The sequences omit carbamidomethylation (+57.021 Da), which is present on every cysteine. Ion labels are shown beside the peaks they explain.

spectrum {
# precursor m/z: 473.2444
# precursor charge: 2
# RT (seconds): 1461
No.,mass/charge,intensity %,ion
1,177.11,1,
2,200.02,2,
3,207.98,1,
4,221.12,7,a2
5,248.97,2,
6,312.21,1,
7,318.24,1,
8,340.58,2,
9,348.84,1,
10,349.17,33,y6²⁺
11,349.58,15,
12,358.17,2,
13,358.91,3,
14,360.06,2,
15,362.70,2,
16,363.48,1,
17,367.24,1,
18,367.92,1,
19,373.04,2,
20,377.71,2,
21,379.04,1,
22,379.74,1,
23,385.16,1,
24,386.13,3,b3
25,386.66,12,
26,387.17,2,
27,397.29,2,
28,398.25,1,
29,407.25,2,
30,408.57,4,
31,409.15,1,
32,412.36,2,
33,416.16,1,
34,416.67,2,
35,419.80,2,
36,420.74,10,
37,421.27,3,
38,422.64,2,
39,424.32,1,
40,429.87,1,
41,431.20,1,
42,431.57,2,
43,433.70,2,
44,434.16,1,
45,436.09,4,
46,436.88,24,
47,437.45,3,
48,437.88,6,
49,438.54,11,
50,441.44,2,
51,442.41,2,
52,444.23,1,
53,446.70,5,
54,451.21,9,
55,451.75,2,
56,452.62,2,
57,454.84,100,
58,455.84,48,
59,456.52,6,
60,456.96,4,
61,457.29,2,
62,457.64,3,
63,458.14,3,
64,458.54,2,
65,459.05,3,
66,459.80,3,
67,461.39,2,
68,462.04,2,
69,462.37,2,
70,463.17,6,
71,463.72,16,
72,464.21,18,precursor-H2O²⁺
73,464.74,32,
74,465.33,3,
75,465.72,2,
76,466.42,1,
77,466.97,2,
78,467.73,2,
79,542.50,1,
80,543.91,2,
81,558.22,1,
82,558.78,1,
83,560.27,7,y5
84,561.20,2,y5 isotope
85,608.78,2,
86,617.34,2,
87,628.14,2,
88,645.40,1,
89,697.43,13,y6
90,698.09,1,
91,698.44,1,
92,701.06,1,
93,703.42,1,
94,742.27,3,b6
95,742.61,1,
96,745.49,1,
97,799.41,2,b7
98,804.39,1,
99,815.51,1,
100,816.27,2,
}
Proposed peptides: {"TFHELNGK": "99%"}
PTMs: none
Explained intensity: 17%
Precursor neutral mass: 944.474 Da

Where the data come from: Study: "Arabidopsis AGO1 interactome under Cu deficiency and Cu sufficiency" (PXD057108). The specimen is from Arabidopsis thaliana. Recorded for this sample: strain: Col-0; material: seedlings; time: 12 days growth; extract: Strep-Tactin affinity purification of TST-AGO1 complexes. The protease here was trypsin. Measured on Orbitrap Fusion (CID). Fragment masses are of low resolution, good to about 0.5 m/z.